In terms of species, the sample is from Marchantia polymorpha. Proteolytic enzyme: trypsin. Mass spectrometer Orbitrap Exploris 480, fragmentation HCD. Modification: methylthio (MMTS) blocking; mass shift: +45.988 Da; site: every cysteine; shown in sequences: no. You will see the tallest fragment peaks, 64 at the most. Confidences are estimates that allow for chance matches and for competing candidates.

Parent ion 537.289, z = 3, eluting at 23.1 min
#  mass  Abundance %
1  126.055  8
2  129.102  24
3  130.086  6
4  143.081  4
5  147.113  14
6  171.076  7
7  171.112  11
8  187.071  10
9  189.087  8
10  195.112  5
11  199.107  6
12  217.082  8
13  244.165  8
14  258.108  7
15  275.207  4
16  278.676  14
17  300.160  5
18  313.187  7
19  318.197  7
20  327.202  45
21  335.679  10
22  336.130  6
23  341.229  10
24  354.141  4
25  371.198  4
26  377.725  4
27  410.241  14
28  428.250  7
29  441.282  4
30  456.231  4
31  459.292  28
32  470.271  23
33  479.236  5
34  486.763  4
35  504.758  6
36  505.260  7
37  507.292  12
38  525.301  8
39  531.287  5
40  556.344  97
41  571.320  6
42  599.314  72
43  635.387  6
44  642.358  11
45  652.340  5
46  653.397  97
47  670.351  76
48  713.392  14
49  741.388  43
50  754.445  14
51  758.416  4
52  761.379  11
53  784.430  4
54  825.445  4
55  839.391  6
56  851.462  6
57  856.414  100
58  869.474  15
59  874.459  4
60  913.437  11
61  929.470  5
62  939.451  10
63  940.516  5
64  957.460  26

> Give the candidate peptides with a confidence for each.
RALEEAADTPPPSKK [99%]

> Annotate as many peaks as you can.
y1	147.113
y2	275.207
y4	459.292
y5	556.344
y5++	278.676
y6	653.397
y6++	327.202
y7	754.445
y7++	377.725
y8	869.474
y9	940.516
b3	341.229
b4	470.271
b5	599.314
b5++	300.160
b6	670.351
b6++	335.679
b7	741.388
b7++	371.198
b8	856.414
b9	957.460
b9++	479.236
y1-H2O	129.102
y1-NH3	130.086
y4-H2O	441.282
y6-H2O	635.387
y6-H2O++	318.197
y8-H2O	851.462
b6-H2O	652.340
b8-NH3	839.391
b9-H2O	939.451
a5	571.320
a6	642.358
a7	713.392
a9	929.470
parent-H2O+++	531.287
int AA	143.081
int TP-CO	171.112
int AD	187.071
int DT-CO	189.087
int PP	195.112
int TP	199.107
int DT	217.082
int AAD	258.108
int PSK	313.187
int PPSK	410.241
int PPPSK	507.292

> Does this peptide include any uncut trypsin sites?
It contains 2, located after R1 and K14.

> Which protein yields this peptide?
RRM domain-containing protein (AXG93_3040s1150, A0A176VZS7), residues 28 to 42 (other genes whose proteins hold it: 1).

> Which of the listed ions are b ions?
b3, b4, b5, b6, b7, b8 and b9.